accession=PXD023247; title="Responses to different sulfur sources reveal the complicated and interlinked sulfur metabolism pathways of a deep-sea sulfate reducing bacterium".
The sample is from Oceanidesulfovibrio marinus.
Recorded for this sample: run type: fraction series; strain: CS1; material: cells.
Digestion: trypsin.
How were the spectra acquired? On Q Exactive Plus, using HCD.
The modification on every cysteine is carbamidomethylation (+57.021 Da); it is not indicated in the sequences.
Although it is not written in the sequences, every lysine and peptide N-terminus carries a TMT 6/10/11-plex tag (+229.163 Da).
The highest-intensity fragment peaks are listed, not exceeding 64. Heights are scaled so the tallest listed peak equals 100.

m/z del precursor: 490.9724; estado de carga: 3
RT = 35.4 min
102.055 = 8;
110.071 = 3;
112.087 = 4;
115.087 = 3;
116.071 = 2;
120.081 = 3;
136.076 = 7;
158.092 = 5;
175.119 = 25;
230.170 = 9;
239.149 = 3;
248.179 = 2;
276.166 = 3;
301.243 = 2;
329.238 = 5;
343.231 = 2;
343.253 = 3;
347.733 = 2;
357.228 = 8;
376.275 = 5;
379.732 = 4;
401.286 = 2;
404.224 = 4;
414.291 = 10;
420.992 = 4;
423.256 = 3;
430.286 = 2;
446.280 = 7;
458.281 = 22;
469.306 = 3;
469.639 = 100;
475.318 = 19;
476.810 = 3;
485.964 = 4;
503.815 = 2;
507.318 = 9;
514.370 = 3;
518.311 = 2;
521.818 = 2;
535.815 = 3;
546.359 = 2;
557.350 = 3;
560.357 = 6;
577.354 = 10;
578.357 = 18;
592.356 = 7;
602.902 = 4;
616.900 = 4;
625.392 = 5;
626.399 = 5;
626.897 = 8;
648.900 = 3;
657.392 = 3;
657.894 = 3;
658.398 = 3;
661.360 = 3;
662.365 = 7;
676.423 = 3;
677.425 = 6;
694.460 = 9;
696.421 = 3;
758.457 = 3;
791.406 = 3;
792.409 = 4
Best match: VEVRPM(+15.99)LLIR, 0.99
Modifications: oxidation on M6; Molecular formula: C63[13C]4H120N17[15N]O16S; Cleavages seen: 8 of 9; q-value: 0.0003
Assigned peaks:
102.055	imm E
112.087	imm R-NH3
158.092	y1-NH3
175.119	y1
230.170	whole tag
301.243	a1
329.238	b1
347.733	y6-CH4SO++
357.228	b4++
379.732	y6++
401.286	y3
430.286	a2
458.281	b2
469.639	p-CH4SO+++
475.318	y8-CH4SO++
507.318	y8++
514.370	y4
535.815	b7++
557.350	b3
592.356	b8++
648.900	b9++
694.460	y6-CH4SO
696.421	b4-NH3
758.457	y6